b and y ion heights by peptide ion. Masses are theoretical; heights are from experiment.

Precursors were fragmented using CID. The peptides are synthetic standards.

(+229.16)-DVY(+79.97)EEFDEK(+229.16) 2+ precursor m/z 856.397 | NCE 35
Ion at 345.197, int. 0.180 b1
Ion at 376.276, int. 0.170 y1
Ion at 444.266, int. 0.090 b2
Ion at 505.318, int. 0.720 y2
Ion at 620.345, int. 0.100 y3
Ion at 687.295, int. 0.070 b3
Ion at 767.414, int. 0.180 y4
Ion at 816.338, int. 1.000 b4
Ion at 896.456, int. 0.120 y5
Ion at 945.380, int. 0.160 b5
Ion at 1025.499, int. 0.050 y6
Ion at 1092.449, int. 0.110 b6
Ion at 1207.476, int. 0.780 b7
Ion at 1268.529, int. 0.100 y7
Ion at 1336.518, int. 0.160 b8
Ion at 1367.597, int. 0.150 y8

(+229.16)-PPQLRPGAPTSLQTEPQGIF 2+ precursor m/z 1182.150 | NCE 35
Ion at 552.334, int. 0.040 b3
Ion at 561.303, int. 0.200 y5
Ion at 622.869, int. 0.010 b10^2+
Ion at 665.418, int. 0.060 b4
Ion at 666.385, int. 0.030 b11^2+
Ion at 786.957, int. 0.140 b13^2+
Ion at 791.393, int. 0.010 y7
Ion at 821.519, int. 0.180 b5
Ion at 837.480, int. 0.130 b14^2+
Ion at 849.944, int. 0.020 y16^2+
Ion at 902.002, int. 0.990 b15^2+
Ion at 919.452, int. 0.020 y8
Ion at 950.528, int. 0.090 b16^2+
Ion at 975.594, int. 0.030 b7
Ion at 1014.557, int. 0.420 b17^2+
Ion at 1019.042, int. 0.070 y19^2+
Ion at 1043.068, int. 0.920 b18^2+
Ion at 1046.631, int. 0.190 b8
Ion at 1099.610, int. 1.000 b19^2+
Ion at 1119.568, int. 0.020 y10
Ion at 1143.684, int. 0.020 b9
Ion at 1244.731, int. 0.040 b10
Ion at 1317.668, int. 0.030 y12
Ion at 1331.763, int. 0.030 b11
Ion at 1444.847, int. 0.090 b12
Ion at 1445.727, int. 0.050 y14
Ion at 1542.780, int. 0.090 y15
Ion at 1572.906, int. 0.110 b13
Ion at 1673.954, int. 0.060 b14
Ion at 1698.881, int. 0.040 y16
Ion at 1802.996, int. 0.470 b15
Ion at 1811.965, int. 0.020 y17

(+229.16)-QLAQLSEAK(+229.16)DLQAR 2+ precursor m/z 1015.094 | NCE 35
Ion at 358.229, int. 0.178 b1
Ion at 374.215, int. 0.027 y3
Ion at 471.313, int. 0.192 b2
Ion at 487.299, int. 0.685 y4
Ion at 515.814, int. 0.014 y7^2+
Ion at 542.350, int. 0.205 b3
Ion at 580.335, int. 0.014 y8^2+
Ion at 602.326, int. 0.137 y5
Ion at 623.851, int. 0.027 y9^2+
Ion at 670.409, int. 0.301 b4
Ion at 680.393, int. 0.027 y10^2+
Ion at 714.435, int. 0.055 b9^2+
Ion at 744.423, int. 0.027 y11^2+
Ion at 771.948, int. 0.178 b10^2+
Ion at 779.941, int. 0.699 y12^2+
Ion at 783.493, int. 0.219 b5
Ion at 828.490, int. 0.068 b11^2+
Ion at 836.483, int. 0.192 y13^2+
Ion at 870.525, int. 0.110 b6
Ion at 892.520, int. 0.233 b12^2+
Ion at 928.038, int. 0.178 b13^2+
Ion at 959.584, int. 0.123 y6
Ion at 999.567, int. 0.151 b7
Ion at 1030.621, int. 0.301 y7
Ion at 1070.604, int. 0.082 b8
Ion at 1159.663, int. 0.096 y8
Ion at 1246.695, int. 0.438 y9
Ion at 1359.779, int. 0.205 y10
Ion at 1427.862, int. 0.151 b9
Ion at 1487.838, int. 0.137 y11
Ion at 1542.889, int. 1.000 b10
Ion at 1558.875, int. 0.205 y12
Ion at 1655.973, int. 0.055 b11
Ion at 1671.959, int. 0.192 y13
Ion at 1784.032, int. 0.068 b12
Ion at 1855.069, int. 0.247 b13

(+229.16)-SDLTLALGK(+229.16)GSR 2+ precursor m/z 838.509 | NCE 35
Ion at 317.202, int. 0.047 b1
Ion at 319.172, int. 0.023 y3
Ion at 432.229, int. 0.582 b2
Ion at 459.290, int. 0.047 y7^2+
Ion at 515.832, int. 0.070 y8^2+
Ion at 545.313, int. 0.186 b3
Ion at 566.356, int. 0.070 y9^2+
Ion at 622.898, int. 0.884 y10^2+
Ion at 646.361, int. 0.279 b4
Ion at 676.430, int. 0.070 y4
Ion at 679.426, int. 0.070 b9^2+
Ion at 680.411, int. 0.093 y11^2+
Ion at 707.937, int. 0.070 b10^2+
Ion at 733.452, int. 0.372 y5
Ion at 751.453, int. 0.279 b11^2+
Ion at 759.445, int. 1.000 b5
Ion at 830.482, int. 0.023 b6
Ion at 846.536, int. 0.163 y6
Ion at 917.573, int. 0.349 y7
Ion at 943.566, int. 0.233 b7
Ion at 1000.588, int. 0.047 b8
Ion at 1030.657, int. 0.233 y8
Ion at 1131.705, int. 0.233 y9
Ion at 1244.789, int. 0.512 y10
Ion at 1357.846, int. 0.047 b9
Ion at 1359.816, int. 0.116 y11
Ion at 1414.867, int. 0.047 b10
Ion at 1501.899, int. 0.209 b11

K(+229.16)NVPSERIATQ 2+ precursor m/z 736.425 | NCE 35
Ion at 248.124, int. 0.068 y2
Ion at 359.198, int. 0.041 y6^2+
Ion at 442.756, int. 0.027 b6^2+
Ion at 451.241, int. 0.027 y8^2+
Ion at 472.308, int. 0.216 b2
Ion at 500.775, int. 0.081 y9^2+
Ion at 520.806, int. 0.351 b7^2+
Ion at 557.796, int. 0.054 y10^2+
Ion at 571.377, int. 0.378 b3
Ion at 577.348, int. 0.108 b8^2+
Ion at 588.346, int. 0.243 y5
Ion at 612.867, int. 0.257 b9^2+
Ion at 663.391, int. 1.000 b10^2+
Ion at 668.429, int. 0.095 b4
Ion at 717.389, int. 0.135 y6
Ion at 755.461, int. 0.095 b5
Ion at 804.421, int. 0.014 y7
Ion at 884.504, int. 0.189 b6
Ion at 901.474, int. 0.432 y8
Ion at 1000.542, int. 0.095 y9
Ion at 1040.605, int. 0.027 b7
Ion at 1114.585, int. 0.108 y10
Ion at 1224.726, int. 0.041 b9
Ion at 1325.774, int. 0.041 b10

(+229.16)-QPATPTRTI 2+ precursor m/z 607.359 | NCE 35
Ion at 358.229, int. 0.460 b1
Ion at 455.282, int. 0.010 b2
Ion at 491.288, int. 0.180 b7^2+
Ion at 526.319, int. 0.060 b3
Ion at 541.811, int. 0.080 b8^2+
Ion at 587.351, int. 0.070 y5
Ion at 627.366, int. 0.170 b4
Ion at 688.399, int. 0.030 y6
Ion at 759.436, int. 0.020 y7
Ion at 825.467, int. 0.040 b6
Ion at 856.489, int. 1.000 y8

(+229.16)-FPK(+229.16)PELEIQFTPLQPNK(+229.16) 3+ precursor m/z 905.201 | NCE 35
Ion at 376.276, int. 0.080 y1
Ion at 377.239, int. 0.090 b1
Ion at 416.278, int. 0.020 b3^2+
Ion at 463.287, int. 0.070 y6^2+
Ion at 490.319, int. 0.050 y2
Ion at 513.811, int. 0.030 y7^2+
Ion at 529.326, int. 0.120 b5^2+
Ion at 585.868, int. 0.090 b6^2+
Ion at 587.371, int. 0.900 y3
Ion at 650.389, int. 0.400 b7^2+
Ion at 651.374, int. 0.070 y9^2+
Ion at 706.931, int. 0.300 b8^2+
Ion at 707.916, int. 0.050 y10^2+
Ion at 715.430, int. 0.150 y4
Ion at 770.961, int. 1.000 b9^2+
Ion at 772.438, int. 0.080 y11^2+
Ion at 828.514, int. 0.060 y5
Ion at 831.549, int. 0.050 b3
Ion at 844.495, int. 0.750 b10^2+
Ion at 893.501, int. 0.010 y13^2+
Ion at 895.019, int. 0.500 b11^2+
Ion at 925.567, int. 0.860 y6
Ion at 943.545, int. 0.030 b12^2+
Ion at 1000.087, int. 0.180 b13^2+
Ion at 1026.615, int. 0.220 y7
Ion at 1064.116, int. 0.550 b14^2+
Ion at 1169.664, int. 0.230 b16^2+
Ion at 1170.729, int. 0.090 b6
Ion at 1173.683, int. 0.160 y8
Ion at 1299.771, int. 0.050 b7
Ion at 1301.741, int. 0.060 y9
Ion at 1412.855, int. 0.080 b8
Ion at 1414.826, int. 0.030 y10
Ion at 1540.914, int. 0.030 b9
Ion at 1687.982, int. 0.030 b10
Ion at 1789.030, int. 0.060 b11

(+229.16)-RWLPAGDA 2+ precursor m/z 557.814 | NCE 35
Ion at 391.747, int. 0.048 b4^2+
Ion at 427.266, int. 0.048 b5^2+
Ion at 430.193, int. 0.143 y5
Ion at 455.777, int. 0.095 b6^2+
Ion at 513.290, int. 1.000 b7^2+
Ion at 685.435, int. 0.143 b3

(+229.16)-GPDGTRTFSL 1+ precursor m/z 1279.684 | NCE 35
Ion at 499.271, int. 0.080 b3
Ion at 623.351, int. 0.010 y5
Ion at 781.420, int. 1.000 y7
Ion at 813.442, int. 0.040 b6
Ion at 896.447, int. 0.010 y8
Ion at 914.489, int. 0.010 b7
Ion at 993.500, int. 0.020 y9
Ion at 1061.558, int. 0.020 b8
Ion at 1148.590, int. 0.070 b9

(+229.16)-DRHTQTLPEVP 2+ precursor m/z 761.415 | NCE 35
Ion at 345.197, int. 0.210 b1
Ion at 441.234, int. 0.040 y4
Ion at 484.759, int. 0.030 b6^2+
Ion at 501.298, int. 0.020 b2
Ion at 541.301, int. 0.180 b7^2+
Ion at 589.320, int. 0.050 y10^2+
Ion at 589.828, int. 0.030 b8^2+
Ion at 638.357, int. 0.020 b3
Ion at 654.349, int. 0.710 b9^2+
Ion at 655.366, int. 0.380 y6
Ion at 703.883, int. 1.000 b10^2+
Ion at 739.405, int. 0.300 b4
Ion at 867.463, int. 0.030 b5
Ion at 968.511, int. 0.050 b6
Ion at 1081.595, int. 0.240 b7
Ion at 1177.632, int. 0.050 y10
Ion at 1178.648, int. 0.050 b8
Ion at 1307.691, int. 0.020 b9

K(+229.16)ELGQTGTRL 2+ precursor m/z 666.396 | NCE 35
Ion at 288.203, int. 0.040 y2
Ion at 338.193, int. 0.020 y6^2+
Ion at 389.251, int. 0.050 y3
Ion at 393.240, int. 0.020 b5^2+
Ion at 423.246, int. 0.020 y8^2+
Ion at 443.763, int. 0.010 b6^2+
Ion at 446.272, int. 0.100 y4
Ion at 472.274, int. 0.100 b7^2+
Ion at 487.308, int. 1.000 b2
Ion at 522.798, int. 0.060 b8^2+
Ion at 547.320, int. 0.180 y5
Ion at 600.392, int. 0.920 b3
Ion at 600.849, int. 0.760 b9^2+
Ion at 675.378, int. 0.060 y6
Ion at 732.400, int. 0.190 y7
Ion at 785.472, int. 0.400 b5
Ion at 845.484, int. 0.740 y8
Ion at 886.520, int. 0.210 b6
Ion at 943.541, int. 0.110 b7
Ion at 974.527, int. 0.030 y9
Ion at 1044.589, int. 0.080 b8

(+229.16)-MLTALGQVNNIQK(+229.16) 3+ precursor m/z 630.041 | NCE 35
Ion at 309.213, int. 0.020 y3^2+
Ion at 376.276, int. 0.306 y1
Ion at 423.256, int. 0.082 y5^2+
Ion at 472.790, int. 0.224 y6^2+
Ion at 474.295, int. 0.041 b2
Ion at 504.334, int. 1.000 y2
Ion at 536.819, int. 0.041 y7^2+
Ion at 565.330, int. 0.082 y8^2+
Ion at 575.342, int. 0.041 b3
Ion at 617.418, int. 0.245 y3
Ion at 621.872, int. 0.102 y9^2+
Ion at 646.380, int. 0.122 b4
Ion at 657.391, int. 0.020 y10^2+
Ion at 731.461, int. 0.082 y4
Ion at 759.464, int. 0.204 b5
Ion at 764.456, int. 0.020 y12^2+
Ion at 816.485, int. 0.061 b6
Ion at 845.504, int. 0.184 y5
Ion at 944.573, int. 0.184 y6
Ion at 1043.612, int. 0.102 b8
Ion at 1157.655, int. 0.020 b9

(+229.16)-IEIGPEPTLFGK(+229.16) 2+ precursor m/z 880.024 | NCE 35
Ion at 343.254, int. 0.280 b1
Ion at 376.276, int. 0.210 y1
Ion at 433.297, int. 0.260 y2
Ion at 446.279, int. 0.030 y6^2+
Ion at 472.297, int. 0.950 b2
Ion at 559.326, int. 0.020 y8^2+
Ion at 580.366, int. 0.270 y3
Ion at 585.381, int. 0.620 b3
Ion at 587.837, int. 0.050 y9^2+
Ion at 642.402, int. 0.500 b4
Ion at 644.379, int. 0.040 y10^2+
Ion at 693.450, int. 0.140 y4
Ion at 708.900, int. 0.020 y11^2+
Ion at 739.455, int. 0.040 b5
Ion at 794.497, int. 0.040 y5
Ion at 868.498, int. 0.320 b6
Ion at 891.550, int. 0.600 y6
Ion at 965.551, int. 0.020 b7
Ion at 1020.593, int. 0.040 y7
Ion at 1066.598, int. 0.060 b8
Ion at 1117.646, int. 0.530 y8
Ion at 1174.667, int. 1.000 y9
Ion at 1179.682, int. 0.110 b9
Ion at 1287.751, int. 0.380 y10
Ion at 1326.751, int. 0.110 b10
Ion at 1383.772, int. 0.060 b11
Ion at 1416.794, int. 0.280 y11